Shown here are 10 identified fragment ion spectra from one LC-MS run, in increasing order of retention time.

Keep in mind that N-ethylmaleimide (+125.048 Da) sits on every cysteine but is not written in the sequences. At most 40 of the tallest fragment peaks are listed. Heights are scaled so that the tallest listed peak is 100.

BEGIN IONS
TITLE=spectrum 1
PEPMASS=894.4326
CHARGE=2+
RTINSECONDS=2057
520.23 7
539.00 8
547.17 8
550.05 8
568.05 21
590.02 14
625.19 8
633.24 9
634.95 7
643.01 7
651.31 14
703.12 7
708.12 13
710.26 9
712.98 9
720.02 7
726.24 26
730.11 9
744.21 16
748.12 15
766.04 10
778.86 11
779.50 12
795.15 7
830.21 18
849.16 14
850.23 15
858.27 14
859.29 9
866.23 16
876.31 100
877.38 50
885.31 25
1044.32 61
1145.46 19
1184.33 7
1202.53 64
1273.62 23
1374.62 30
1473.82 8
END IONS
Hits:
1) GGTVVTAGTPEEVAENEK [90%]
Matched intensity: 43%
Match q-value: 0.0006
Measured neutral mass: 1786.851 Da
Stretches of unproven order: G2-V4, P10-V13, A14-K18
Ions assigned:
y(5)	590.02
y(9)	1044.32
y(10)	1145.46
y(11)	1202.53
y(12)	1273.62
y(13)	1374.62
y(14)	1473.82
y(17)++	866.23
b(9)	744.21
y(11)-H2O	1184.33
b(8)-H2O	625.19
b(9)-H2O	726.24
precursor-H2O++	885.31

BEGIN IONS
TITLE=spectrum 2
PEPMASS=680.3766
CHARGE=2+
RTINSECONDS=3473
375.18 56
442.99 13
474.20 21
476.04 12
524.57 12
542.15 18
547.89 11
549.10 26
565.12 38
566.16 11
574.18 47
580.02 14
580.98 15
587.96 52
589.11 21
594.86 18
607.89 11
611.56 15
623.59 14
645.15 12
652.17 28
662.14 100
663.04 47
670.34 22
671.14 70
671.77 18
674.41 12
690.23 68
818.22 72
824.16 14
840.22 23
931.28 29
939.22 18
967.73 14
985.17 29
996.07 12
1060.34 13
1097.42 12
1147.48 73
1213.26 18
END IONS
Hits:
1) LVSELQTDVSLR [99%]
Matched intensity: 46%
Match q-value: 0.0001
Measured neutral mass: 1358.739 Da
Stretches of unproven order: L1-V2, T7-D8, S10-R12
Ions assigned:
y(3)	375.18
y(4)	474.20
y(6)	690.23
y(7)	818.22
y(8)	931.28
y(9)	1060.34
y(10)	1147.48
y(10)++	574.18
b(5)	542.15
b(6)	670.34
b(6)-H2O	652.17
precursor-H2O++	671.14

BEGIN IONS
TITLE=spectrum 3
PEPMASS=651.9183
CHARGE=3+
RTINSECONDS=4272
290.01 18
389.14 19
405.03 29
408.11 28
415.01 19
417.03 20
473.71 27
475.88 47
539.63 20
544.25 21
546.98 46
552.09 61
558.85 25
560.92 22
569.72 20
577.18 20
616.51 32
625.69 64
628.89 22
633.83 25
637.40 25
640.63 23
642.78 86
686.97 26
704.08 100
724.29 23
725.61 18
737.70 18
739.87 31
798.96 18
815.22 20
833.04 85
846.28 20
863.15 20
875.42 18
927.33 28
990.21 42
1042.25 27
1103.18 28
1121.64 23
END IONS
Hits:
1) ECCHGDLLECADDR [99%]
Matched intensity: 53%
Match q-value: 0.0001
Measured neutral mass: 1952.733 Da
Stretches of unproven order: E1-C2, C3-H4, G5-L7, D13-R14
Ions assigned:
y(2)	290.01
y(3)	405.03
y(4)	475.88
y(5)	704.08
y(6)++	417.03
y(7)++	473.71
y(10)++	616.51
y(12)++	798.96
b(8)++	560.92
b(9)++	625.69
b(10)++	739.87
y(6)-H2O	815.22
y(8)-NH3	1042.25
b(7)-H2O	990.21
b(8)-H2O	1103.18
b(8)-H2O++	552.09
y(6) or b(12)++	833.04

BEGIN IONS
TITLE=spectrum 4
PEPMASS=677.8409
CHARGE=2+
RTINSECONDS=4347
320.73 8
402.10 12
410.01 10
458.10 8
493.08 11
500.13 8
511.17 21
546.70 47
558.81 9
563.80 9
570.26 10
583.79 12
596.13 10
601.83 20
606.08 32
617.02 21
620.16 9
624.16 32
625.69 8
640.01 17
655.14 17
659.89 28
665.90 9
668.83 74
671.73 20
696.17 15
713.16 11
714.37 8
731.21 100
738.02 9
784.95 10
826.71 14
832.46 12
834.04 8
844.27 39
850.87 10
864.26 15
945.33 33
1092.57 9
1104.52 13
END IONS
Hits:
1) FDFTINTNGGLR [99%]
Matched intensity: 56%
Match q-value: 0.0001
Measured neutral mass: 1353.667 Da
Stretches of unproven order: F1-D2, N6-N8, G9-R12
Ions assigned:
y(4)	402.10
y(7)	731.21
y(8)	844.27
y(9)	945.33
y(10)	1092.57
y(10)++	546.70
b(3)	410.01
b(4)	511.17
b(5)	624.16
b(4)-H2O	493.08
b(5)-H2O	606.08
a(5)	596.13
precursor-H2O++	668.83

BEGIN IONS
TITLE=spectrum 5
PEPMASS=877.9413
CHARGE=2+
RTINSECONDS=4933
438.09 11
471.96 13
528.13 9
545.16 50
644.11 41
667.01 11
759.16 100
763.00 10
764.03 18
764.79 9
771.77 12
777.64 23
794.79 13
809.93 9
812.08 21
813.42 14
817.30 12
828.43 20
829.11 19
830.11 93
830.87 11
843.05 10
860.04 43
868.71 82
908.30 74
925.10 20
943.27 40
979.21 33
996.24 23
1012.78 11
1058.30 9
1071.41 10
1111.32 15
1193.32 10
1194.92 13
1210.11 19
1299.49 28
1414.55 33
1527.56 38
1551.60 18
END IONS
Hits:
1) QVIDCQLADVNNLGK [99%]
Matched intensity: 70%
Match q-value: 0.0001
Measured neutral mass: 1753.868 Da
Stretches of unproven order: Q1-V2, N11-L13, G14-K15
Ions assigned:
y(5)	545.16
y(6)	644.11
y(7)	759.16
y(8)	830.11
y(9)	943.27
y(9)++	471.96
y(10)	1071.41
y(11)	1299.49
y(12)	1414.55
y(13)	1527.56
y(13)++	764.03
b(6)	812.08
b(7)	925.10
b(8)	996.24
b(9)	1111.32
b(10)	1210.11
b(13)	1551.60
y(5)-NH3	528.13
b(4)-H2O	438.09
b(5)-NH3	667.01
b(8)-NH3	979.21
b(10)-NH3	1193.32
precursor-H2O++	868.71

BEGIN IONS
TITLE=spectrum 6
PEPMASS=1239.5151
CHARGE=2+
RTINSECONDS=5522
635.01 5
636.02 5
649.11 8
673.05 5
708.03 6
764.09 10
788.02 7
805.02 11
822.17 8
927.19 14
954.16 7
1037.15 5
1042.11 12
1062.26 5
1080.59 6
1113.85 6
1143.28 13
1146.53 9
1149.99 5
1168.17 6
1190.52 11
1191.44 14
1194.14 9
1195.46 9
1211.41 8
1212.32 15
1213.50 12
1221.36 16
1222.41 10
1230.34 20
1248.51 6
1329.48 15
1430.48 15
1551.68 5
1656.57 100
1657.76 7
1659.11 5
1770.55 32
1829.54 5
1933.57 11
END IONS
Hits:
1) SVMINYNPETVSTDYDMCDR [99%]
Matched intensity: 66%
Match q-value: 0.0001
Measured neutral mass: 2477.016 Da
Stretches of unproven order: S1-V2, M3-N5, P8-E9, M17-R20
Ions assigned:
y(4)	649.11
y(5)	764.09
y(6)	927.19
y(7)	1042.11
y(8)	1143.28
y(9)	1230.34
y(10)	1329.48
y(11)	1430.48
y(13)	1656.57
y(14)	1770.55
y(15)	1933.57
y(18)++	1146.53
b(7)	822.17
b(11)	1248.51
b(14)	1551.68
b(16)	1829.54
y(9)-H2O	1212.32
y(9)-H2O 13C	1213.50
y(13) 13C	1657.76

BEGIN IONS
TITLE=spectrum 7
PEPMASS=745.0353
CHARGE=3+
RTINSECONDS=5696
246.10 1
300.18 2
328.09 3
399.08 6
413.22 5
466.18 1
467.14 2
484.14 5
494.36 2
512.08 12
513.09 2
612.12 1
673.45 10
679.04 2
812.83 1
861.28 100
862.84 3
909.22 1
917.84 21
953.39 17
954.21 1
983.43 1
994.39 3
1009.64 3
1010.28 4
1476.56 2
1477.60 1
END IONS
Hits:
1) VDIALPCATQNELHLEDAR [90%]
Matched intensity: 88%
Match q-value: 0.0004
Measured neutral mass: 2232.084 Da
Stretches of unproven order: V1-D2, P6-D17, A18-R19
Ions assigned:
y(2)	246.10
y(14)++	861.28
y(15)++	917.84
y(16)++	953.39
y(17)++	1010.28
y(17)+++	673.45
b(3)	328.09
b(4)	399.08
b(5)	512.08
b(17)++	994.39
a(3)	300.18
a(5)	484.14
b(5) 13C	513.09

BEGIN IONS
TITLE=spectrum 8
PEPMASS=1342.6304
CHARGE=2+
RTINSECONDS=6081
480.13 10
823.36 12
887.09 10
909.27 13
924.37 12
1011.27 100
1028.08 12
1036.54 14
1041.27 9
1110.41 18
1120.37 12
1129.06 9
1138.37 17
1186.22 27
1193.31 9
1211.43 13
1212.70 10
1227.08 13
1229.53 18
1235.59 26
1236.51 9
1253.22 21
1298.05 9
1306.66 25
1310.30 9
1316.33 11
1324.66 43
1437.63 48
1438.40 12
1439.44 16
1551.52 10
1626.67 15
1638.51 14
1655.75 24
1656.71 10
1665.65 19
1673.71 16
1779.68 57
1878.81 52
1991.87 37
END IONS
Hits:
1) EGYETIIVNNNPETVSTDFDIADK [90%]
Matched intensity: 53%
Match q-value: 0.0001
Measured neutral mass: 2683.246 Da
Stretches of unproven order: E1-I6, P12-E13, D18-K24
Ions assigned:
y(7)	823.36
y(8)	924.37
y(9)	1011.27
y(10)	1110.41
y(11)	1211.43
y(13)	1437.63
y(14)	1551.52
y(15)	1665.65
y(16)	1779.68
y(17)	1878.81
y(18)	1991.87
b(15)	1673.71
b(11)-H2O	1229.53
b(15)-H2O	1655.75

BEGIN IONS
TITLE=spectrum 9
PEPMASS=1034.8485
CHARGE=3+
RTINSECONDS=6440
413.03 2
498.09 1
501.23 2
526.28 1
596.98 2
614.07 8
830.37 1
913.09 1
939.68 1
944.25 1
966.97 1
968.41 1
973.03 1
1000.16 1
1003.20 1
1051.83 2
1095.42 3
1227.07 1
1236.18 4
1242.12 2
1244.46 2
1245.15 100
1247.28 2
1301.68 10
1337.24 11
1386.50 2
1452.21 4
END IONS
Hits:
1) AQMVAIPTTSGTGSEVTPFAVITDDETHVK [90%]
Matched intensity: 85%
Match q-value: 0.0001
Measured neutral mass: 3101.524 Da
Stretches of unproven order: A1-Q2, P7-T9, G11-K30
Ions assigned:
y(20)++	1051.83
y(21)++	1095.42
y(24)++	1245.15
y(25)++	1301.68
y(26)++	1337.24
y(27)++	1386.50
y(28)++	1452.21
b(6)	614.07
y(24)-H2O++	1236.18

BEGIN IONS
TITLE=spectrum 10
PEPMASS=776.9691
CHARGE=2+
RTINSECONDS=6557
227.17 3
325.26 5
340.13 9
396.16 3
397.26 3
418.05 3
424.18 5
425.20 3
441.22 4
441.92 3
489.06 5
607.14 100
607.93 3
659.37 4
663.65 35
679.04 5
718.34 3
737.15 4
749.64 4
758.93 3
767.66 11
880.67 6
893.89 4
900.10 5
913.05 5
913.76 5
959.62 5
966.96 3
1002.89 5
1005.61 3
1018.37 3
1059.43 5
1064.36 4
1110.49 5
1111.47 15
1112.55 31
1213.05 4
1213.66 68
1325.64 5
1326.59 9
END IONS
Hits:
1) IIIPSELQGIAGLTK [90%]
Matched intensity: 62%
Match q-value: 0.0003
Measured neutral mass: 1551.924 Da
Stretches of unproven order: P4-Q8, G9-I10, G12-K15
Ions assigned:
y(4)	418.05
y(5)	489.06
y(7)	659.37
y(12)	1213.66
y(12)++	607.14
y(13)	1326.59
y(13)++	663.65
b(2)	227.17
b(3)	340.13
b(10)	1064.36
precursor-H2O++	767.66

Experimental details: Protein cleavage by trypsin. The mass spectrometer used was Orbitrap Fusion Lumos, with CID as the fragmentation method. Fragment m/z values are accurate only to about 0.5.